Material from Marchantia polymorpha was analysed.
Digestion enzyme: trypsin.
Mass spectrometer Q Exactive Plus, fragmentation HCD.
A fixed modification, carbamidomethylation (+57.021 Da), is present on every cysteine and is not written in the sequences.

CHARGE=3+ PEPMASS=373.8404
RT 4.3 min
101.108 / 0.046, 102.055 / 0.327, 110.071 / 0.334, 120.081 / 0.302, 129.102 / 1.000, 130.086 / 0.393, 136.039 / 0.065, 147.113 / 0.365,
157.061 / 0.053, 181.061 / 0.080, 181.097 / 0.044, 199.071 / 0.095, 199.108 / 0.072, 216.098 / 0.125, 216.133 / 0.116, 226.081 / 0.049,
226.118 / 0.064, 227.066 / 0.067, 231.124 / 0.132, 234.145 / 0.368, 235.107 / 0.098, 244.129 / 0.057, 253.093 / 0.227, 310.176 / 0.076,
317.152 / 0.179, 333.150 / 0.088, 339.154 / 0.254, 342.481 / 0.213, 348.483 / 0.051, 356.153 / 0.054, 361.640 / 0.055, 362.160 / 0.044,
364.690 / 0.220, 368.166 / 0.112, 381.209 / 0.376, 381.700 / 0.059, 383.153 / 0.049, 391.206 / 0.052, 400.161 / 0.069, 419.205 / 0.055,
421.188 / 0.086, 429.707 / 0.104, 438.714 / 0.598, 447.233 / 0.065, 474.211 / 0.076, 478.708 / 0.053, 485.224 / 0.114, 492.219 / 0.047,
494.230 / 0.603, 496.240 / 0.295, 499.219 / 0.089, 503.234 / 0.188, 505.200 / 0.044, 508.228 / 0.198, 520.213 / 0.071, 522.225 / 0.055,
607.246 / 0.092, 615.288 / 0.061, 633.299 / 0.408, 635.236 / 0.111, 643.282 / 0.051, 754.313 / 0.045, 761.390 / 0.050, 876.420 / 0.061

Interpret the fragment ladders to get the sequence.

The precursor's neutral mass is 1118.499 Da, given m/z 373.8404 and charge 3+.

y series, read from the C-terminus, beginning at water plus a proton (19.018):
y1 147.113: +128.095 = K
y2 234.145: +87.032 = S
y3 381.209: +147.064 = F
y4 496.240: +115.031 = D
y5 633.299: +137.059 = H
y6 761.390: +128.091 = K
y7 876.420: +115.030 = D
From the last y ion up to MH+: 243.09 = a gap consistent with D + Q, or E + N, or G + W

Result: [243.09 Da]DKHDFSK, incomplete where a mass is shown.

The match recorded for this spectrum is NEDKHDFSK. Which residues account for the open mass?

NE weighs 243.086, for the gap of 243.09.
Total: 1118.499 Da calculated, 1118.499 Da from the precursor.

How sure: near certain
Fragment ions:
  101.108 imm. K
  102.055 imm. E
  110.071 imm. H
  120.081 imm. F
  129.102 y1-H2O
  130.086 y1-NH3
  147.113 y1
  216.098 a2
  216.133 y2-H2O
  226.081 b2-H2O
  227.066 b2-NH3
  234.145 y2
  235.107 b4-H2O++
  244.129 DK internal
  253.093 HD internal
  317.152 y5++
  361.640 b6-NH3++
  368.166 precursor-NH3+++
  381.209 y3
  400.161 HDF internal
  429.707 y7-H2O++
  438.714 y7++
  494.230 y8-H2O++
  496.240 y4
  503.234 y8++
  607.246 b5-NH3
  615.288 y5-H2O
  633.299 y5
  761.390 y6
  876.420 y7